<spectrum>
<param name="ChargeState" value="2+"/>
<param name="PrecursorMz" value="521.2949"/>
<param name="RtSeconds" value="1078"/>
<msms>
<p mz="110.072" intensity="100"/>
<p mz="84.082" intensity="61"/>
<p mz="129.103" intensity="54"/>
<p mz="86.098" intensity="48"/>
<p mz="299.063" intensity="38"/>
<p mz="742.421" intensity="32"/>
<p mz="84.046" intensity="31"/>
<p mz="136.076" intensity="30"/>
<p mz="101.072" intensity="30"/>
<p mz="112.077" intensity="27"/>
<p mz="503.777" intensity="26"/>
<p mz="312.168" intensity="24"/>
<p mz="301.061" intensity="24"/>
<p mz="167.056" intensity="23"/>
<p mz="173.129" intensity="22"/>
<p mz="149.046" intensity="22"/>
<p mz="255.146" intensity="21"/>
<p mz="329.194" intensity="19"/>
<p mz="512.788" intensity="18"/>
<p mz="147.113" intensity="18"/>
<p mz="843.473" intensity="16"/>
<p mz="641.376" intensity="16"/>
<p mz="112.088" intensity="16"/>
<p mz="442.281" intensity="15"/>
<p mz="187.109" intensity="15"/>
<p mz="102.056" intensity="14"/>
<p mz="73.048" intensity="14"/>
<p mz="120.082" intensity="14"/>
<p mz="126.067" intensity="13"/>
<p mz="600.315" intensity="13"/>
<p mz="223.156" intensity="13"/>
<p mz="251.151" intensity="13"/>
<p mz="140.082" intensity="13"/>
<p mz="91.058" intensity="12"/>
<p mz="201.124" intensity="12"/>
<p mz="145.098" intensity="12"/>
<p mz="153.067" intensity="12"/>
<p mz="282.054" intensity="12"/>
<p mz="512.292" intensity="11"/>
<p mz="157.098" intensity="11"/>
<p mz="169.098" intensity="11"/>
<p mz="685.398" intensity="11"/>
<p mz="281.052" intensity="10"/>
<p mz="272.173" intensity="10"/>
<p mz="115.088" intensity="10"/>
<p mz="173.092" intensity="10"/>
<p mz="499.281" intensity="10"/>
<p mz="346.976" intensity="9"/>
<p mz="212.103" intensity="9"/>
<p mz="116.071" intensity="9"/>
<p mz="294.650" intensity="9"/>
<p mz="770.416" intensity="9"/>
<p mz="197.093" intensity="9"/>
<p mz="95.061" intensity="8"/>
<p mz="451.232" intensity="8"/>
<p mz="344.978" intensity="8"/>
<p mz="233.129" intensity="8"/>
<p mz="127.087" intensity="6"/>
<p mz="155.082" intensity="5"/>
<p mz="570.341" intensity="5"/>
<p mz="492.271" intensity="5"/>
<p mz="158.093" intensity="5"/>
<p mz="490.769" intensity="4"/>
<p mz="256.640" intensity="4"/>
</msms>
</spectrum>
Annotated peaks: 84.046 Q-NH3 immonium | 86.098 L/I immonium | 101.072 Q immonium | 112.088 R-NH3 immonium | 158.093 y1-NH3 | 255.146 y2-NH3 | 272.173 y2 | 312.168 y3-NH3 | 329.194 y3 | 442.281 y4 | 512.292 precursor-H2O++ | 512.788 precursor-NH3++ | 570.341 y5 | 600.315 b5 | 641.376 y6 | 742.421 y7 | 770.416 b7 | 843.473 y8
Peptide: [Acetyl]-RTTAQLGPR
Chance of being right: 85%
Other contenders: something else (confidence 15%)
Mods: acetylation on the N-terminus
Theoretical neutral mass: 1040.5727 Da
Matched intensity: 30%
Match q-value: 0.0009
From protein: Heat shock protein 75 kDa, mitochondrial (TRAP1, Q12931)
Measured neutral mass: 1040.575 Da
Stretches of unproven order: P8-R9

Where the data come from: In terms of species, the sample is from Homo sapiens. Recorded for this sample: strain: HEK293T; material: mitochondrial lysate pull-down; treatment: bait: TRAP1 E115A/R402A (low ATPase). The protease used was trypsin. Precursors were fragmented using HCD; instrument: Q Exactive.